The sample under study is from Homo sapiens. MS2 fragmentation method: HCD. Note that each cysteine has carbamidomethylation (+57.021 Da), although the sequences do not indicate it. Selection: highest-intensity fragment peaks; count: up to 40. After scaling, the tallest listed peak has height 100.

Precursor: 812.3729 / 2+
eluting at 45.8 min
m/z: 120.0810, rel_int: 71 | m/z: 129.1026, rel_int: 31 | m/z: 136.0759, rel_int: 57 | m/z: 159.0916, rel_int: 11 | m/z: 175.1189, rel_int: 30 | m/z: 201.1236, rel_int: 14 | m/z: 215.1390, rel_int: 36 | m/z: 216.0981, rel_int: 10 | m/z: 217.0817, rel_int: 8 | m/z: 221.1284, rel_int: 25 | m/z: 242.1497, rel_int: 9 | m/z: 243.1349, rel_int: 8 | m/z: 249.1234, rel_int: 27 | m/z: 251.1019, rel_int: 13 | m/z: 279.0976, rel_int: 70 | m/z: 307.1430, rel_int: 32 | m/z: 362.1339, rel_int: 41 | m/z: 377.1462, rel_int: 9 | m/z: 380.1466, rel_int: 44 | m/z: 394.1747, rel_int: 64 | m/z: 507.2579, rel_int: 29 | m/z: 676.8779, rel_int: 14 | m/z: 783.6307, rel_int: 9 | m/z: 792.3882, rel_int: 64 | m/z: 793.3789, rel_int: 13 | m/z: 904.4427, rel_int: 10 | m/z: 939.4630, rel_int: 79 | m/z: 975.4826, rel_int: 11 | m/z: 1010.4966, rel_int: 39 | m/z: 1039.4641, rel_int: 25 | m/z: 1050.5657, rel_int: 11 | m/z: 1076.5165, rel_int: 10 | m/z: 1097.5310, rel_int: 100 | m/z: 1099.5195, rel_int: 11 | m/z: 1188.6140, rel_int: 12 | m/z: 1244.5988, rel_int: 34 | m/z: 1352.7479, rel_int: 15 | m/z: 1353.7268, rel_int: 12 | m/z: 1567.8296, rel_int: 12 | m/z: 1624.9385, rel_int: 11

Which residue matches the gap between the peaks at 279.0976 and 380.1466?
The spacing of 101.0490 matches threonine (T), whose residue mass is 101.0477.

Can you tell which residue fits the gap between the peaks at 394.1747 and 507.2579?
The spacing of 113.0832 matches leucine or isoleucine (L/I), whose residue mass is 113.0841.

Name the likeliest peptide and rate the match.
YDTFSAFGN(deam)ILSCK
Match confidence: 99%
Other candidates: none

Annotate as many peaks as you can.
Imm-F (120.0810) | y1-H2O+ (129.1026) | Imm-Y (136.0759) | LS internal (201.1236) | DT internal (217.0817) | TF-CO internal (221.1284) | TF internal (249.1234) | a2+ (251.1019) | b2+ (279.0976) | y2+ (307.1430) | b3-H2O+ (362.1339) | y3-NH3+ (377.1462) | b3+ (380.1466) | y3+ (394.1747) | y4+ (507.2579) | y7+ (792.3882) | y8+ (939.4630) | y9+ (1010.4966) | y10+ (1097.5310) | y11+ (1244.5988)